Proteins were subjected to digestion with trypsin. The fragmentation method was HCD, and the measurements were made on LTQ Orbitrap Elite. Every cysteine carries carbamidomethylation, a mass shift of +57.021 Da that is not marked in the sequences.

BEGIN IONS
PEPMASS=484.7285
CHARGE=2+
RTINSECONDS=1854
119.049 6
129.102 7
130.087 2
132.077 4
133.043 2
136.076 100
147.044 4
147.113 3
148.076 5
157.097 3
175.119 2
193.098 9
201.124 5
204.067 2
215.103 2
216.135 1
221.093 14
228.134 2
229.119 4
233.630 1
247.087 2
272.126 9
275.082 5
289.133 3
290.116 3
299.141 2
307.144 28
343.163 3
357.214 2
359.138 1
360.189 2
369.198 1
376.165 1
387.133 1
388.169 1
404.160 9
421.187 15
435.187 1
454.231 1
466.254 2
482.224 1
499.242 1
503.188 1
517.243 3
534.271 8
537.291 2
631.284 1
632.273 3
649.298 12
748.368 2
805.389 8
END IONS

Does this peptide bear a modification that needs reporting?
No.

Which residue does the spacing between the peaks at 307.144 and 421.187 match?
The step is 114.043; asparagine (N) has residue mass 114.043 and matches it.

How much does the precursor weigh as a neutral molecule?
A neutral mass of 967.442 Da follows from (m/z − 1.00728) × 2.

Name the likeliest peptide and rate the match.
YGVDLNCK [high, 99%]

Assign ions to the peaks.
- y1-H2O, 129.10
- y1-NH3, 130.09
- imm. C(cam), 133.04
- imm. Y, 136.08
- y1, 147.11
- int(GV), 157.10
- a2, 193.10
- int(DL-CO), 201.12
- int(VD), 215.10
- b2, 221.09
- int(LN), 228.13
- int(DL), 229.12
- int(NC-CO), 247.09
- int(GVD), 272.13
- int(NC), 275.08
- y2-H2O, 289.13
- y2-NH3, 290.12
- y2, 307.14
- int(DLN), 343.16
- int(LNC), 388.17
- y3-NH3, 404.16
- y3, 421.19
- b4, 435.19
- y4-NH3, 517.24
- y4, 534.27
- y5-H2O, 631.28
- y5-NH3, 632.27
- y5, 649.30
- y6, 748.37
- y7, 805.39

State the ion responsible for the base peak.
Peak m/z 136.076 -> imm. Y: the immonium ion of tyrosine.

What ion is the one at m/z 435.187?
The peak at m/z 435.187 is b4: the first 4 residues (YGVD), charge 1+.

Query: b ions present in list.
b2 and b4.

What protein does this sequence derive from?
Endoribonuclease Dicer homolog 1 (DCL1, Q9SP32), residues 1263 to 1270 (not unique: other genes encoding it, 3).